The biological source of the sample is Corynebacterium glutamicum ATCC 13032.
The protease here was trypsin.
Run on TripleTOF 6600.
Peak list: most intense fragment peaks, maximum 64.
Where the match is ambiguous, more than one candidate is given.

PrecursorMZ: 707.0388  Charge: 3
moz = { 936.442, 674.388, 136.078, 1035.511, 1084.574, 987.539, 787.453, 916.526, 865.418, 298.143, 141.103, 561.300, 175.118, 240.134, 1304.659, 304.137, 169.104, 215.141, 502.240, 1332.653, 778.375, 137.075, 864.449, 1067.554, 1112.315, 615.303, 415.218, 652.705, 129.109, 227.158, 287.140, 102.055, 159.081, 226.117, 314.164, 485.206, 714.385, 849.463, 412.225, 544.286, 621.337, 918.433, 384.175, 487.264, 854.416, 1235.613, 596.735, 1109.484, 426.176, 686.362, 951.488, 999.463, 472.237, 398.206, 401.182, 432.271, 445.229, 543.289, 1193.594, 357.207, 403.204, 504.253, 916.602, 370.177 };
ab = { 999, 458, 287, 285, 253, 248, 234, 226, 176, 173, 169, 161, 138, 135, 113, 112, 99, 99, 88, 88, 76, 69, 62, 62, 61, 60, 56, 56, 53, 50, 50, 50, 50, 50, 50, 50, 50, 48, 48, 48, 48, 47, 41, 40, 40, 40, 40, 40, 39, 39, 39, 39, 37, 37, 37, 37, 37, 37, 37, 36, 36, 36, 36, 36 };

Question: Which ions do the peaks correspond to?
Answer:
y1: 175.118
y4: 561.300
y5: 674.388
y6: 787.453
y7: 916.526
y8: 987.539
y12++: 714.385
b8: 936.442
b9: 1035.511
b12: 1332.653
y2-NH3: 287.140
y4-H2O: 543.289
y9-NH3: 1067.554
b8-H2O: 918.433
a12: 1304.659
LT internal: 215.141
immonium E: 102.055
immonium Y: 136.078

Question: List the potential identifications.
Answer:
- ASYLTREDVPAEIIEKER, probability 99%

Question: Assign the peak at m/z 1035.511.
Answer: m/z 1035.511 represents b9, namely the first 9 residues (ASYLTREDV), charge 1+.

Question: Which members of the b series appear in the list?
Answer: b8, b9 and b12.

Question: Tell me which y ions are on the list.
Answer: y1, y4, y5, y6, y7, y8 and y12.

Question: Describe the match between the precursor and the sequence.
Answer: The deviation from the calculated m/z of 707.0392 is -0.5 ppm.